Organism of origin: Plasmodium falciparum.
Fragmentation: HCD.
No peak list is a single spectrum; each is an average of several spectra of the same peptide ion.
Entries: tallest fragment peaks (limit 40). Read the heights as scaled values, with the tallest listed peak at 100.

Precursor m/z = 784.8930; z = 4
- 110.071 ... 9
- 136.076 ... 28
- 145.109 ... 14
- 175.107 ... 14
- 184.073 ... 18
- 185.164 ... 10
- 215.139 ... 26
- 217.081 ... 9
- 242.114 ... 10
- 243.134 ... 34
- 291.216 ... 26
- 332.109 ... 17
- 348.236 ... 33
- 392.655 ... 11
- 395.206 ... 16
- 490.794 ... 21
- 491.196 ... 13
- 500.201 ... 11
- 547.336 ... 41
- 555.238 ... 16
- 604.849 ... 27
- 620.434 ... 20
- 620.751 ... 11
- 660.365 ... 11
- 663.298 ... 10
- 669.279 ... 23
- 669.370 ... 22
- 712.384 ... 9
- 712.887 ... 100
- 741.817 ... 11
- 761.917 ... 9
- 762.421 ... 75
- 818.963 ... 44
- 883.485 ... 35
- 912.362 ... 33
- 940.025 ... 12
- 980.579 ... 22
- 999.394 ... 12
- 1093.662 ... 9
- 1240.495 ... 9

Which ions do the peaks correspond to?
291.216: y1; 348.236: y2; 620.434: y3; 980.579: y6; 490.794: y6++; 1093.662: y7; 547.336: y7++; 604.849: y8++; 669.370: y9++; 712.887: y10++; 762.421: y11++; 818.963: y12++; 883.485: y13++; 940.025: y14++; 395.206: b2; 555.238: b3; 669.279: b4; 912.362: b6; 999.394: b7; 660.365: y9-H2O++; 1240.495: b10-H2O; 215.139: internal-TL; 217.081: internal-SE; 243.134: internal-LE; 332.109: internal-SED; 136.076: imm(Y); 145.109: tag ion

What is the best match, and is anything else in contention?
{"(itraq4)-SYC(cam)NDQSTGTLEIVSEDLSC(cam)LK(itraq4)GK(itraq4)": "99%"}

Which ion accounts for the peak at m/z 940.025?
The peak at m/z 940.025 is the ion y14++, which here means the last 14 residues (LEIVSEDLSCLKGK), charge 2+.

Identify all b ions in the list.
b2, b3, b4, b6 and b7.